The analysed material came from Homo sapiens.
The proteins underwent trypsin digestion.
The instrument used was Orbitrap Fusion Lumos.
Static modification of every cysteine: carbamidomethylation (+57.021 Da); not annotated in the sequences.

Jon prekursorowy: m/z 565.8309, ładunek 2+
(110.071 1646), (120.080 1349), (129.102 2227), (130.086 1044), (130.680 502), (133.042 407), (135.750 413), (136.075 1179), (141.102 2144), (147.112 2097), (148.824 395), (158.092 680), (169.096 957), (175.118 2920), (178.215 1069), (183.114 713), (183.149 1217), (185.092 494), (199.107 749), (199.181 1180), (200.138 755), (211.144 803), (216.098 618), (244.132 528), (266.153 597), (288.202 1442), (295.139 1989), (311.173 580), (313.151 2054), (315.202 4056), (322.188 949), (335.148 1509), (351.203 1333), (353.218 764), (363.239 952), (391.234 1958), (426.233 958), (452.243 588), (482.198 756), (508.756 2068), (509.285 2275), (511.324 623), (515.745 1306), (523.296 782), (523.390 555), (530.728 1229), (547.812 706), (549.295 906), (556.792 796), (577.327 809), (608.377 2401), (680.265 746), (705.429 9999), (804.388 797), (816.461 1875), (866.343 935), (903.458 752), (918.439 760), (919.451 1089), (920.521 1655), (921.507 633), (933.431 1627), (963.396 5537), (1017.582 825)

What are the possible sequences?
{"IPSQPPPVPAK": "99%"}

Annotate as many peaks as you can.
129.10 y(1)-H2O+
130.09 y(1)-NH3+
147.11 y(1)+
183.15 a(2)+
200.14 y(2)-H2O+
211.14 b(2)+
295.14 internal-PSQ-H2O
313.15 internal-PSQ
315.20 y(3)+
353.22 y(7)++
391.23 internal-PPPV
426.23 b(4)+
509.29 y(10)++
511.32 y(5)+
608.38 y(6)+
705.43 y(7)+
816.46 b(8)+
920.52 y(9)+
1017.58 y(10)+

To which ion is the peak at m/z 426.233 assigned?
m/z 426.233, ion b(4)+, the first 4 residues (IPSQ), charge 1+.